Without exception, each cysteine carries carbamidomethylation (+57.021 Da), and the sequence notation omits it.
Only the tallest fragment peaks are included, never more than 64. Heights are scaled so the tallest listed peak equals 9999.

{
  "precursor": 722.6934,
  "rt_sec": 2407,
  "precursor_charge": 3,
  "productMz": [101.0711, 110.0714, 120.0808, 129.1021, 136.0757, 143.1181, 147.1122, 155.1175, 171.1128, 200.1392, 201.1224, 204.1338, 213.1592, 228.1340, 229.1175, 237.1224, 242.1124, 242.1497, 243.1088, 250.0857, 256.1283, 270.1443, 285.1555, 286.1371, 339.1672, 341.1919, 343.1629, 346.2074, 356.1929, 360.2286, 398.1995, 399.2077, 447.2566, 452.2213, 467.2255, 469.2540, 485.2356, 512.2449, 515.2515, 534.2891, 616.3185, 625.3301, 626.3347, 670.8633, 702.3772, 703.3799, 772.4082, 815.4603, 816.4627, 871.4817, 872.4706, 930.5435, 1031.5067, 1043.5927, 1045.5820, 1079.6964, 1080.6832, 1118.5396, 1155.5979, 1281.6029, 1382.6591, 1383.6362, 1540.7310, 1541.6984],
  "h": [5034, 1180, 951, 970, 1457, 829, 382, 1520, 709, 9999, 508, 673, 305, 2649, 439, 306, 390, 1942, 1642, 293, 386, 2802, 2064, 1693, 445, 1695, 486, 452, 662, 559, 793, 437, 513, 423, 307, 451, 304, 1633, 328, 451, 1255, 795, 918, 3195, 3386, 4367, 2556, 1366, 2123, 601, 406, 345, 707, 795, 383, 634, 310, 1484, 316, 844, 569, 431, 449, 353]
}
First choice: (+43.01)-AIGIDLGTTYSCVGVFQHGK [almost certain]
Modified residues: carbamylation on the N-terminus; Chemical formula: C95H148N26O30S; Calculated monoisotopic mass: 2165.0575 Da; Error: +0.4 ppm; Neutral mass: 2165.058 Da; Order taken from the database: A1-I2, I4-L6, G7-T8, G14-V15
Peaks accounted for: 147.11 is y1, 204.13 is y2, 341.19 is y3, 469.25 is y4, 616.32 is y5, 772.41 is y7, 871.48 is y8, 1031.51 is y9, 1118.54 is y10, 1281.60 is y11, 1382.66 is y12, 1540.73 is y14, 228.13 is b2, 285.16 is b3, 129.10 is y1-H2O, 452.22 is y4-NH3, 200.14 is a2, 286.14 is internal-GID, 101.07 is immonium Q, 110.07 is immonium H, 120.08 is immonium F, 136.08 is immonium Y

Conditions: The sample is from Homo sapiens. Sample details: run type: fraction series; strain: MHCC97H; material: cells; health: hepatocellular carcinoma; method: Q Exactive, data-dependent LC-MS/MS. The experiment used HCD for fragmentation.